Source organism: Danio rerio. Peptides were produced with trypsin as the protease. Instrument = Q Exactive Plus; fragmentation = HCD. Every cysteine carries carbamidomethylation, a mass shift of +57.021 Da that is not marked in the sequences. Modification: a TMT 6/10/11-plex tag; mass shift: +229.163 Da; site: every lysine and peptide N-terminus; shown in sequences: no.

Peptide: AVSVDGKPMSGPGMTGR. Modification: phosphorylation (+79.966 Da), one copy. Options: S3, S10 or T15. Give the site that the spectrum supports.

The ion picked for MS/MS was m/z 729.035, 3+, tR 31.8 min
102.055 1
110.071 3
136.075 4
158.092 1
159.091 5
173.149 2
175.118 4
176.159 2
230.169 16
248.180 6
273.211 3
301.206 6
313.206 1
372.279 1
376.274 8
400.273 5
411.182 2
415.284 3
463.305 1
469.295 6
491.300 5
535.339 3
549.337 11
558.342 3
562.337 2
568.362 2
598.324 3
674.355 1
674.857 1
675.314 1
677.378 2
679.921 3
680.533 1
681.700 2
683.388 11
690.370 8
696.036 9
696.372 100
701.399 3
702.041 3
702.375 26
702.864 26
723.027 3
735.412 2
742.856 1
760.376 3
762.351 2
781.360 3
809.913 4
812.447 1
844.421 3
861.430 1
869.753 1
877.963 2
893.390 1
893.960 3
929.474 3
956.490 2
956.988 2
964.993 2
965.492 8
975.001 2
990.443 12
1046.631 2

y12²⁺ at 702.864, y14²⁺ at 809.913 and y10 at 990.443: consistent with S3, not with S10. S3, not T15, is consistent with y12²⁺ at 702.864, y14²⁺ at 809.913 and y10 at 990.443. The position is S3, as in AVS[+79.9663]VDGKPMSGPGMTGR.

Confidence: 99%
Peaks accounted for: 158.092 is y1-NH3 | 175.118 is y1 | 230.169 is tag ion | 273.211 is a1 | 301.206 is b1 | 372.279 is a2 | 400.273 is b2 | 415.284 is internal GK | 469.295 is b3-H3PO4 | 549.337 is b7-H3PO4²⁺ | 568.362 is b4-H3PO4 | 598.324 is b7²⁺ | 674.355 is y11²⁺ | 674.857 is y11²⁺ iso1 | 675.314 is y7 | 683.388 is b5-H3PO4 | 696.372 is precursor-H3PO4³⁺ | 702.864 is y12²⁺ | 723.027 is precursor-H2O³⁺ | 735.412 is b11-H3PO4²⁺ | 760.376 is y13²⁺ | 762.351 is y8 | 781.360 is b5 | 809.913 is y14²⁺ | 812.447 is b13-H3PO4²⁺ | 844.421 is y15-H3PO4²⁺ | 861.430 is b13²⁺ | 877.963 is b14-H3PO4²⁺ | 893.390 is y9 | 893.960 is y16-H3PO4²⁺ | 990.443 is y10